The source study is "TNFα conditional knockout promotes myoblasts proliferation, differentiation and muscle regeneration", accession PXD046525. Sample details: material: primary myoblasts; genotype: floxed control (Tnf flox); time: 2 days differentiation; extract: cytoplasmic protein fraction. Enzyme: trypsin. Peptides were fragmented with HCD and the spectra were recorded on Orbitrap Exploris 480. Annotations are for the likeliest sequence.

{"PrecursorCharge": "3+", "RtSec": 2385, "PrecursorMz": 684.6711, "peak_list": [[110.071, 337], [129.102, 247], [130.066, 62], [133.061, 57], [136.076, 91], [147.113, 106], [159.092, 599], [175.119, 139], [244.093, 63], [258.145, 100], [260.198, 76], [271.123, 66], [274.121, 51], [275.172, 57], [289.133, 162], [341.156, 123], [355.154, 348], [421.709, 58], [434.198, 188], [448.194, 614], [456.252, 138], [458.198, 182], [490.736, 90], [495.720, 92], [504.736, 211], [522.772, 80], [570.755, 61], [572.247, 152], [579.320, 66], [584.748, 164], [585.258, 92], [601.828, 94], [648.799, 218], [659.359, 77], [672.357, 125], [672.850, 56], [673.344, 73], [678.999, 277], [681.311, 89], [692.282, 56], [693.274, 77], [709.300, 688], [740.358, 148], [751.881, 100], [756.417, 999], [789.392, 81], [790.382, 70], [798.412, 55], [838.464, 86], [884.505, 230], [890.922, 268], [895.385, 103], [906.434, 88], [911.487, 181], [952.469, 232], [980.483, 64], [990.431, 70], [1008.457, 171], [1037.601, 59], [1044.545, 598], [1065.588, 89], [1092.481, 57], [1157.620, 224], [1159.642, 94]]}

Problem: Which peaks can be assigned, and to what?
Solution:
y1 +R	175.119
y5	659.359
y6 +P	756.417
y7 +K	884.505
y8 +C[Carbamidomethyl]	1044.545
y8^2	522.772
y9 +I	1157.620
y9^2	579.320
y10^2 +W	672.357
b4	458.198
b5 +N	572.247
b6 +H	709.300
b6^2	355.154
b7 +W	895.385
b7^2	448.194
b8 +I	1008.457
b8^2	504.736
b9^2 +C[Carbamidomethyl]	584.748
b10^2 +K	648.799
y4-17	456.252
y12-17^2	789.392
b6-17	692.282
a6	681.311
precursor-17^3	678.999
internal-IC[Carbamidomethyl]	274.121
internal-C[Carbamidomethyl]K	289.133
H immonium	110.071
W immonium	159.092

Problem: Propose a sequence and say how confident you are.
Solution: RGEDNHWIC[Carbamidomethyl]KPWNLAR
How sure: almost certain

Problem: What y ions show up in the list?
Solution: y1, y5, y6, y7, y8, y9 and y10.